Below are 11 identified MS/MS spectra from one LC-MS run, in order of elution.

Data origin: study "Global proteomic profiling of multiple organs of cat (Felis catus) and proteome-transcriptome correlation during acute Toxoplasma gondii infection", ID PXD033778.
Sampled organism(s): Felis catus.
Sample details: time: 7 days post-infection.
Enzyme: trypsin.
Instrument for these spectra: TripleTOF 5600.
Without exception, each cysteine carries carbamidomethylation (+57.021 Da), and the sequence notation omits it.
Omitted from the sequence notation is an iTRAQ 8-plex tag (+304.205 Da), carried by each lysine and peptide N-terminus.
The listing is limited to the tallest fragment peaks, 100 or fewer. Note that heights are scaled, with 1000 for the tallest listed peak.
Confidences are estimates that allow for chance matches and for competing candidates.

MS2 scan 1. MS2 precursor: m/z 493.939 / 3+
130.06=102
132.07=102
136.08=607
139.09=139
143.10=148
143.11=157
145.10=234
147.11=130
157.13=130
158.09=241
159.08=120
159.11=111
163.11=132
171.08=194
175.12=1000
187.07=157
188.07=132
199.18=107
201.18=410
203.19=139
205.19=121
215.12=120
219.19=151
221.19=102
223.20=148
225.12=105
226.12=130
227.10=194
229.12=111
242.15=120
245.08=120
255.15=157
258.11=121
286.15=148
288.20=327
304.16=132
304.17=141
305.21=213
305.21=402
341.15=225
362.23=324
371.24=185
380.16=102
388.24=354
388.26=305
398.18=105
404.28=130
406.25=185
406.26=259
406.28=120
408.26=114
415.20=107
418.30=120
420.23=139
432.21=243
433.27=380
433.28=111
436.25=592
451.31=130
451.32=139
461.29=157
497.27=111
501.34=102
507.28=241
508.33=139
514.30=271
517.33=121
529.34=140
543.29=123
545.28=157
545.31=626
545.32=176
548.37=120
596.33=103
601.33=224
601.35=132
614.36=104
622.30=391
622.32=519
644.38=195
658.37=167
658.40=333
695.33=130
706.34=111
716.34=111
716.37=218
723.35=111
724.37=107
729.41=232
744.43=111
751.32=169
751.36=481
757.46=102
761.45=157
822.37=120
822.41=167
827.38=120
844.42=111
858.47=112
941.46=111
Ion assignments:
- y1-17, 158.09
- y1, 175.12
- y2-18, 286.15
- y2, 304.16
- a1, 408.26
- y3-17, 415.20
- y3, 432.21
- b1, 436.25
- b2, 507.28
- y4, 545.31
- b3, 622.32
- y5, 658.40
- y6, 729.41
- b4, 751.36
- b5, 822.41
- y7, 858.47
Assignment: MADEAILQER
How sure: 90%
Mods: only the fixed ones
Chemical formula: C55[13C]7H106N17[15N]O21S
From protein: Nuclear receptor coactivator 5 (NCOA5, A0ABI7XYF0)
Location: 327-336

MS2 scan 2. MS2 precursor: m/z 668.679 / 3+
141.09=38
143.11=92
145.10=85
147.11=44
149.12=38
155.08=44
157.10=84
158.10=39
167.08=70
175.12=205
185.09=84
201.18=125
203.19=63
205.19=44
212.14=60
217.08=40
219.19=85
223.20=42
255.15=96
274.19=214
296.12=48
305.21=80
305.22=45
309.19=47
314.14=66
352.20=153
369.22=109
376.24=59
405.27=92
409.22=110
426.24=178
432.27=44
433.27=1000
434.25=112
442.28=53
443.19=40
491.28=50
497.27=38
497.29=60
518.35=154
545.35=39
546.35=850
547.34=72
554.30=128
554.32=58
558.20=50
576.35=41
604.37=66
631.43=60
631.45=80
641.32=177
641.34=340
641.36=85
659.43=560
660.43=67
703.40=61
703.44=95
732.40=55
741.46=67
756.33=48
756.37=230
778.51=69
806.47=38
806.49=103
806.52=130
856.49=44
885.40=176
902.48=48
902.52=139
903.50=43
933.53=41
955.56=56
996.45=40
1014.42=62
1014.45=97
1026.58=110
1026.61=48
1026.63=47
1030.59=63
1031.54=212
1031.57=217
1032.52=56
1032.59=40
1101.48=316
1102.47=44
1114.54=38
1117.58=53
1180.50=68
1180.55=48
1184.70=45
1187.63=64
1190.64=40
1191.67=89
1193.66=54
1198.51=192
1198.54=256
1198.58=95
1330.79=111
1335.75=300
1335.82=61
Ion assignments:
- int. GP, 155.08
- int. PS-28, 157.10
- y1, 175.12
- int. PS, 185.09
- int. SE, 217.08
- y2-17, 255.15
- y3-17, 352.20
- y3, 369.22
- a1, 405.27
- y4-17, 409.22
- y4, 426.24
- b1, 433.27
- y5, 497.29
- a2, 518.35
- b2, 546.35
- y6, 554.30
- a3, 631.45
- y7, 641.34
- b3, 659.43
- y8, 756.37
- a4, 778.51
- b4, 806.49
- y9, 885.40
- y10-18, 996.45
- y10, 1014.45
- y11, 1101.48
- y12, 1198.54
Assignment: QLLFPSEEDSGAGPPR
How sure: 99%
Mods: only the fixed ones
Chemical formula: C81[13C]7H138N23[15N]O29
From protein: Rho guanine nucleotide exchange factor 1 (ARHGEF1, A0ABI7ZHQ3)
Location: 917-932

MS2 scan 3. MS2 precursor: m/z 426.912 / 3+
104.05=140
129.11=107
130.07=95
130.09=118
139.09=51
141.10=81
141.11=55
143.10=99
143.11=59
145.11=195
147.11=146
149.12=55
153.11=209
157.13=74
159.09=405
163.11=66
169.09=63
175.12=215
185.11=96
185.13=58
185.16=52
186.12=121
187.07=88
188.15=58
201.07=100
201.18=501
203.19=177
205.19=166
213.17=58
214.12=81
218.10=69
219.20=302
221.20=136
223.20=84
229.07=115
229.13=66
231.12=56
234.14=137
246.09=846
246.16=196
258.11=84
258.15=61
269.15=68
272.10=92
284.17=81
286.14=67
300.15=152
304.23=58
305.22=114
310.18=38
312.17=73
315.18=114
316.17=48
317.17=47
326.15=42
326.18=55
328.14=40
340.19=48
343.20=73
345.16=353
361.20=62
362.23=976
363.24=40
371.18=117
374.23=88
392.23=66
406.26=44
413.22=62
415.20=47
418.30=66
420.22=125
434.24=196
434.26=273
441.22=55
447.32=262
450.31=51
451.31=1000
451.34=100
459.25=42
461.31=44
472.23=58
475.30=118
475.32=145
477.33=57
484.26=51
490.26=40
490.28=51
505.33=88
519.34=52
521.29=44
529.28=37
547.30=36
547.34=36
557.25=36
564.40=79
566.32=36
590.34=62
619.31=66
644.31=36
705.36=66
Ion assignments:
- y1, 175.12
- y2-17, 229.13
- y2, 246.16
- intact tag, 305.22
- y3-17, 326.18
- y3, 343.20
- a1, 406.26
- b1, 434.26
- y4, 490.28
- a2, 519.34
- b2, 547.34
- y5, 619.31
Assignment: EILEFPAR
How sure: 90%
Mods: only the fixed ones
Chemical formula: C52[13C]7H95N14[15N]O16

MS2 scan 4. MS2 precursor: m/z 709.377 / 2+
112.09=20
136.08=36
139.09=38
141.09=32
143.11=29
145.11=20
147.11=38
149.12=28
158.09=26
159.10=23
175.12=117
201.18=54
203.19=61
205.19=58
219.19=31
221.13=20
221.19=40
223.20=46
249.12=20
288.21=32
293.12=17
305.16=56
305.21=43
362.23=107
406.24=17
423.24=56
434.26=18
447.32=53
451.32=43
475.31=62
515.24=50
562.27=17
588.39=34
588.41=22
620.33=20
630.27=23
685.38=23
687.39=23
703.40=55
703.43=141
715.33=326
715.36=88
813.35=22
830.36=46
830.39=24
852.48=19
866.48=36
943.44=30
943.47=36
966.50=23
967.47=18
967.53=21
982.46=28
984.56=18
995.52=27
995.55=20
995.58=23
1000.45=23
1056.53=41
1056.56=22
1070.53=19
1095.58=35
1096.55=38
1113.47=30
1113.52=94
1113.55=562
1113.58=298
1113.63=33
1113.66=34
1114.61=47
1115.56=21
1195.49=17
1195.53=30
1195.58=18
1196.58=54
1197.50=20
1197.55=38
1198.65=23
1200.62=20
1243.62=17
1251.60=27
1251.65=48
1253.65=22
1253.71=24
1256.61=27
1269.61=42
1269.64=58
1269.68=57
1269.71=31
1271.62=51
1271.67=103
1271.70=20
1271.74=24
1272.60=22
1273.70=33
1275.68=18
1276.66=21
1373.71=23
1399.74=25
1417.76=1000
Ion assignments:
- imm(R-17), 112.09
- imm(Y), 136.08
- y1-17, 158.09
- y1, 175.12
- y2-17, 305.16
- intact tag, 305.21
- b1, 362.23
- y3, 423.24
- a2, 447.32
- b2, 475.31
- b3, 588.41
- b4, 703.43
- y5, 715.33
- y6-17, 813.35
- y6, 830.36
- b5, 866.48
- y7, 943.44
- a6, 967.53
- b6, 995.55
- y8, 1056.53
- precursor, 1417.76
Assignment: GLIDYETFR
How sure: 99%
Mods: only the fixed ones
Chemical formula: C58[13C]7H100N15[15N]O19
From protein: SH3 domain-containing protein (DSP, A0ABI7XPD1)
Location: 2495-2503

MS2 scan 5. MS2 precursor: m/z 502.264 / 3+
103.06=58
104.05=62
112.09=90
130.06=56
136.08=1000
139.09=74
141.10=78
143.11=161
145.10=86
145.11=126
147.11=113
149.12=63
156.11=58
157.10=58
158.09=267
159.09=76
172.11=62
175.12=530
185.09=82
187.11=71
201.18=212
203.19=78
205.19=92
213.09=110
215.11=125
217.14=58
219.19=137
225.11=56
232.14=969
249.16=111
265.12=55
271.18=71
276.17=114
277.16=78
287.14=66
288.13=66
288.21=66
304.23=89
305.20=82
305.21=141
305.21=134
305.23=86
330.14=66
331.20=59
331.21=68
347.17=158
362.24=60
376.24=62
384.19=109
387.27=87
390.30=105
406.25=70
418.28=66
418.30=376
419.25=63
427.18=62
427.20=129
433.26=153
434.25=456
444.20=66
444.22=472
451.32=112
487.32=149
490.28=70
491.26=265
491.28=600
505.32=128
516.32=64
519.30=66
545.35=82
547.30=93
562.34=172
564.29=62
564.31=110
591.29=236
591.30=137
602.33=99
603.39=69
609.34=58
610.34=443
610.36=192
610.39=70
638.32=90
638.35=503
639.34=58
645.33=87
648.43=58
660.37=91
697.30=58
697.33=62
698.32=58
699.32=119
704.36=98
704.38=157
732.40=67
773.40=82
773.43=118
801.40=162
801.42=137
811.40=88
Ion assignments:
- imm(R-17), 112.09
- imm(Y), 136.08
- y1-17, 158.09
- y1, 175.12
- int. PD-28, 185.09
- int. PD, 213.09
- y2-17, 215.11
- y2, 232.14
- y5-18(2+), 287.14
- intact tag, 305.21
- y3-17, 330.14
- y3, 347.17
- a1, 406.25
- b1, 434.25
- y4, 444.22
- b2, 491.28
- y5, 591.29
- a3, 610.34
- b3, 638.35
- y6, 704.38
- b4, 801.40
Assignment: EGFYLFPDGR
How sure: 99%
Mods: only the fixed ones
Chemical formula: C64[13C]7H101N16[15N]O19
From protein: E3 ubiquitin-protein ligase CBL (CBL, A0ABI7YQU5)
Location: 334-343

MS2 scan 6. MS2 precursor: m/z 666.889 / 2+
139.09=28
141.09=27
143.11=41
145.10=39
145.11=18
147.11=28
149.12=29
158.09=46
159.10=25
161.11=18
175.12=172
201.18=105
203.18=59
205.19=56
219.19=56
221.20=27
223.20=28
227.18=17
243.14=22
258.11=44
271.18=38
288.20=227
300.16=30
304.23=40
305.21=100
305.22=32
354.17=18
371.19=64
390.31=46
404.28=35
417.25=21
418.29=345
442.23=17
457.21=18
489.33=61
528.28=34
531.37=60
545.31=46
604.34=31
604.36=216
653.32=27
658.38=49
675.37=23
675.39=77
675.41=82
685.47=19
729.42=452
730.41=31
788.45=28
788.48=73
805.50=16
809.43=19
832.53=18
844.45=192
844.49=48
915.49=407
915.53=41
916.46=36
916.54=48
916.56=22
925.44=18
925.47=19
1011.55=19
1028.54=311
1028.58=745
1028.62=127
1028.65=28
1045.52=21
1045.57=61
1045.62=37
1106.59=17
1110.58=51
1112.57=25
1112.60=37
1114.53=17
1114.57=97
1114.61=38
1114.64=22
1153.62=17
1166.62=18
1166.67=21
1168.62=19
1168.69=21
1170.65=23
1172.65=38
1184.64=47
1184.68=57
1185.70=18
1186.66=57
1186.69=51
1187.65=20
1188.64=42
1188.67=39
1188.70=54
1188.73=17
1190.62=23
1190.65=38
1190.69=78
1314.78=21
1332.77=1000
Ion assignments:
- y1-17, 158.09
- y1, 175.12
- int. ADA, 258.11
- y2-17, 271.18
- y2, 288.20
- int. LQE, 371.19
- a1, 390.31
- y3, 417.25
- b1, 418.29
- int. ALQE, 442.23
- b2, 489.33
- y4-17, 528.28
- y4, 545.31
- b3, 604.36
- y5, 658.38
- b4, 675.39
- y6, 729.42
- b5, 788.48
- y7, 844.45
- y8, 915.49
- b6, 916.54
- b7-17, 1028.54
- b7, 1045.57
- precursor, 1332.77
Assignment: LADALQELR
How sure: 99%
Mods: only the fixed ones
Chemical formula: C51[13C]7H101N16[15N]O18
From protein: Lamin A/C (LMNA, A0ABI7X951)
Location: 241-249

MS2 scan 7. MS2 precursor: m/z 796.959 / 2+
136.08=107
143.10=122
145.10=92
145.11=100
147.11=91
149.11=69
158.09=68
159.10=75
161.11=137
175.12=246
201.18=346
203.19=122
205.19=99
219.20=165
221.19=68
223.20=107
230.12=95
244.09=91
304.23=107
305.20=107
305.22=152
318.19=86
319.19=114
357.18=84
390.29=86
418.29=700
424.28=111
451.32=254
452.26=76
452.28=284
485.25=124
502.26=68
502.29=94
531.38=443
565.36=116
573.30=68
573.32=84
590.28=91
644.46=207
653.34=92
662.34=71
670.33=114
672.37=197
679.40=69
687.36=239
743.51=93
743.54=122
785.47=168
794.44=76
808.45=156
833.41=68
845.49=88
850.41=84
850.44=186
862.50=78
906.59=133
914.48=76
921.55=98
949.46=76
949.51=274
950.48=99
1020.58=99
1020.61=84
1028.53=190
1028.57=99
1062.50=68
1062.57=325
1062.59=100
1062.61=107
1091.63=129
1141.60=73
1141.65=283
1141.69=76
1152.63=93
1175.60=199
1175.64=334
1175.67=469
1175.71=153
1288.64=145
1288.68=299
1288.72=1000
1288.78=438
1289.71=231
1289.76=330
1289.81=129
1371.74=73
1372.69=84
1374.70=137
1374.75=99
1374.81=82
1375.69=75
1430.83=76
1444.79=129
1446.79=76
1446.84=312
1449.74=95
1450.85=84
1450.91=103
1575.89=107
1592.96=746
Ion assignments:
- y1-17, 158.09
- y1, 175.12
- a1, 424.28
- b1, 452.28
- y4-17, 485.25
- b2, 565.36
- y5, 573.32
- b3, 679.40
- y7, 785.47
- b4, 808.45
- b5, 921.55
- b6, 1020.61
- y9, 1028.57
- b7, 1091.63
- y10, 1141.65
Assignment: FLNEIVAPVMR
How sure: 90%
Mods: only the fixed ones
Chemical formula: C66[13C]7H121N18[15N]O18S
From protein: Prenylcysteine oxidase 1 (PCYOX1, A0ABI7X930)
Location: 261-271

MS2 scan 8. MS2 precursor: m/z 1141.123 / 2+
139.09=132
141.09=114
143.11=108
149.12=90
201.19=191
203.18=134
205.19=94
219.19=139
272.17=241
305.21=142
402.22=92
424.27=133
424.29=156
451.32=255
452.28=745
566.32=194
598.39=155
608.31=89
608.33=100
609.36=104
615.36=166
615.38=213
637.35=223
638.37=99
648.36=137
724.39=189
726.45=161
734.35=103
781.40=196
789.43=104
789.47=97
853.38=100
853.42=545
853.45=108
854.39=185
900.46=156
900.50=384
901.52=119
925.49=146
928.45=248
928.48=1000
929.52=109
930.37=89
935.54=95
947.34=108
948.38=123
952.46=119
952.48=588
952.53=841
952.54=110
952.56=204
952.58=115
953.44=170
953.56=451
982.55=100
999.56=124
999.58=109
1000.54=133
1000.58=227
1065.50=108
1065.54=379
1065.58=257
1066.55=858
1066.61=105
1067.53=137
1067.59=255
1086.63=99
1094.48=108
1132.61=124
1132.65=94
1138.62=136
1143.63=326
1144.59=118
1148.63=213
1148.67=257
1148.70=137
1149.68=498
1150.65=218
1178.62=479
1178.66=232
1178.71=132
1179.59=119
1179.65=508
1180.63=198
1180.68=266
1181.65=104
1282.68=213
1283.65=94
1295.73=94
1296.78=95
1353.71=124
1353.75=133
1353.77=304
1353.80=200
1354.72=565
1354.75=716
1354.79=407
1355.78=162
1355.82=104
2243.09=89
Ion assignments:
- y2, 272.17
- y3-17, 402.22
- a1, 424.29
- b1, 452.28
- b3, 566.32
- a4, 609.36
- y5, 615.36
- b4, 637.35
- b5, 724.39
- y7, 789.43
- b7, 928.48
- y9-17, 982.55
- y9, 999.56
- precursor-17(2+), 1132.61
- b9, 1138.62
- y11, 1143.63
- b11, 1282.68
- y13, 1353.75
Assignment: FGGASGFPLGSPLSSPVFPR
How sure: 99%
Mods: only the fixed ones
Chemical formula: C100[13C]7H161N26[15N]O28
From protein: Desmin (DES, A0ABI7XZW9)
Location: 60-79

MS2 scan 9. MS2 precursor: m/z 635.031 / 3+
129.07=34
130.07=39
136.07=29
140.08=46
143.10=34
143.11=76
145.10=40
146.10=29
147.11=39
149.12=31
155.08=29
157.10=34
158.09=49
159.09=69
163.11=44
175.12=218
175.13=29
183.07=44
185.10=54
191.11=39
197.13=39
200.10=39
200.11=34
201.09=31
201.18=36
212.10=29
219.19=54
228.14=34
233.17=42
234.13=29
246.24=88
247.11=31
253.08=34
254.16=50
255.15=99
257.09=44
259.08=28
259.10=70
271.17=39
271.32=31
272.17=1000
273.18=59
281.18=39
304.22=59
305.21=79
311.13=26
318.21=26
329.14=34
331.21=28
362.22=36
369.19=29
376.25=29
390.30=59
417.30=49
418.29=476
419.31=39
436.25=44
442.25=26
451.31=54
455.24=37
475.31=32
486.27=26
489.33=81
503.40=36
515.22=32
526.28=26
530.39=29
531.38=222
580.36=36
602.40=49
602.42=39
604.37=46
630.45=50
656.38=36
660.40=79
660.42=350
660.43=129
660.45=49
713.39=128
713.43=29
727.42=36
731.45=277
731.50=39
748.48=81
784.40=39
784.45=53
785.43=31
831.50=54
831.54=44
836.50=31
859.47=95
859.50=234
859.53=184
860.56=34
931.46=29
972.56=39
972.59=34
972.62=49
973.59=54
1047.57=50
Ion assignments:
- int. AG, 129.07
- y1-17, 158.09
- y1, 175.12
- y3-18(2+), 185.10
- int. GGI, 228.14
- y2-17, 255.15
- y2, 272.17
- intact tag, 305.21
- int. EAQ-18, 311.13
- int. EAQ, 329.14
- y3-18, 369.19
- a1, 390.30
- b1, 418.29
- y4, 486.27
- a2, 503.40
- b2, 531.38
- y6, 656.38
- b3, 660.42
- y7, 713.39
- b4, 731.45
- y8, 784.45
- b5, 859.53
- b6, 972.59
Assignment: LLEAQLFAGGIVDPR
How sure: 99%
Mods: only the fixed ones
Chemical formula: C80[13C]7H143N22[15N]O24
From protein: Microtubule actin crosslinking factor 1 (MACF1, A0ABI8AGN4)
Location: 1802-1816

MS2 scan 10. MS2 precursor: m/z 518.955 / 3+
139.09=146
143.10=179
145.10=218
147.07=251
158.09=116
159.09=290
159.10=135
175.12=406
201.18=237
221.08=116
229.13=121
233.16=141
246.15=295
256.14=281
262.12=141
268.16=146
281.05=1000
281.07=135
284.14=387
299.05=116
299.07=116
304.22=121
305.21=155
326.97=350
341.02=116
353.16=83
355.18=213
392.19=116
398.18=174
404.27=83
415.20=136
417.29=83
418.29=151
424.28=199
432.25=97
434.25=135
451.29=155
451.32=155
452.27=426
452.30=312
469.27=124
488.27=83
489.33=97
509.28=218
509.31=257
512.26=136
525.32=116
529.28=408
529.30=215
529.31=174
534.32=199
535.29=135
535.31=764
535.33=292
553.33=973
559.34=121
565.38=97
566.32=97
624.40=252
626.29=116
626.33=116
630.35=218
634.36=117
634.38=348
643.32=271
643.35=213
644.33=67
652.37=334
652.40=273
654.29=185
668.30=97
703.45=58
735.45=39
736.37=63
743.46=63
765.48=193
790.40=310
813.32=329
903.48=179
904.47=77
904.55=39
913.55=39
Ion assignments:
- y1-17, 158.09
- imm(W), 159.09
- y1, 175.12
- y2-17, 229.13
- y2, 246.15
- intact tag, 305.21
- int. PWA, 355.18
- y3-17, 415.20
- a1, 424.28
- y4-17, 512.26
- y4, 529.30
- b2-18, 535.31
- b2, 553.33
- a3, 624.40
- b3-18, 634.38
- b3, 652.40
- b4, 765.48
- y6, 790.40
- y7, 903.48
Assignment: FTVLFNPWAR
How sure: 99%
Mods: only the fixed ones
Chemical formula: C69[13C]7H111N18[15N]O16
From protein: Transglutaminase-like domain-containing protein (EPB42, A0ABI7ZGA9)
Location: 135-144

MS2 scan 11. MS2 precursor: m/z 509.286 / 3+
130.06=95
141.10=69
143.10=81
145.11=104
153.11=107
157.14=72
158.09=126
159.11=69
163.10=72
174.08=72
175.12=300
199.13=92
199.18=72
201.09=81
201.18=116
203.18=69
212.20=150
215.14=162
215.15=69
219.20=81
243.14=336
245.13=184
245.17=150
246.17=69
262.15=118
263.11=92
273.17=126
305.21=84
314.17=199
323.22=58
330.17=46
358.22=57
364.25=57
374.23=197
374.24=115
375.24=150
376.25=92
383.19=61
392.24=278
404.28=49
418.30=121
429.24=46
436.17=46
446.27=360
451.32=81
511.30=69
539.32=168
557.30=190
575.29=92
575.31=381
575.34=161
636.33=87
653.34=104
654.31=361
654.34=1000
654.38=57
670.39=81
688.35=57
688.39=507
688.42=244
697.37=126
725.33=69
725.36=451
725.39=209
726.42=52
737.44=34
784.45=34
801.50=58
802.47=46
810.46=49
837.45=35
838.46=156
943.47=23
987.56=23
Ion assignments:
- y1, 175.12
- int. EA, 201.09
- int. LE, 243.14
- y2-17, 245.13
- y2, 262.15
- int. LEA, 314.17
- y3-17, 358.22
- a1, 364.25
- y3, 375.24
- b1, 392.24
- y4-17, 429.24
- y4, 446.27
- b2, 539.32
- y5-18, 557.30
- y5, 575.31
- b3-18, 636.33
- b3, 654.34
- y6-18, 670.39
- y6, 688.39
- y7-17, 784.45
- y7, 801.50
- a5, 810.46
- b5, 838.46
- y9, 987.56
Assignment: SFDAILEALSR
How sure: 99%
Mods: only the fixed ones
Chemical formula: C61[13C]7H112N17[15N]O21
From protein: C2 domain-containing protein (CC2D1A, A0ABI8ASV8)
Location: 459-469